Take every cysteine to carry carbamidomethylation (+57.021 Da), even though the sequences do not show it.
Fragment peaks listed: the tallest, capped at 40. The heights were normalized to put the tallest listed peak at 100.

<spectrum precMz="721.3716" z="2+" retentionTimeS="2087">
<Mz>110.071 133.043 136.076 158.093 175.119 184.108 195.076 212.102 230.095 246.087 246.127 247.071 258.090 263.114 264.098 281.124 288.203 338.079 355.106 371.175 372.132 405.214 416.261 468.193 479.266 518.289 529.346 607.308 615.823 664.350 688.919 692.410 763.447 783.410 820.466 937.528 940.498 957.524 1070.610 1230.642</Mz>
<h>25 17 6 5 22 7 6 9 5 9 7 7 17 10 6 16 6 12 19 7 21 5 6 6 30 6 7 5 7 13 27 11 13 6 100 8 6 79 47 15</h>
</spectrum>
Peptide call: NPCLHGAYLQLR 0.99
Error: -0.7 ppm | Explained intensity: 82% | Precursor neutral mass: 1440.729 Da | Stretches of unproven order: none
Fragment ions:
175.119 y1
288.203 y2
416.261 y3
529.346 y4
692.410 y5
763.447 y6
820.466 y7
957.524 y8
479.266 y8(2+)
1070.610 y9
1230.642 y10
615.823 y10(2+)
664.350 y11(2+)
212.102 b2
372.132 b3
158.093 y1-NH3
940.498 y8-NH3
607.308 y10-NH3(2+)
195.076 b2-NH3
355.106 b3-NH3
468.193 b4-NH3
184.108 a2
230.095 internal PC-CO
258.090 internal PC
371.175 internal PCL
405.214 internal YLQ
110.071 H immonium
133.043 C(cam) immonium
136.076 Y immonium

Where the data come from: Sample conditions: run type: standard. The fragmentation method was HCD. Origin: chemical peptide synthesis.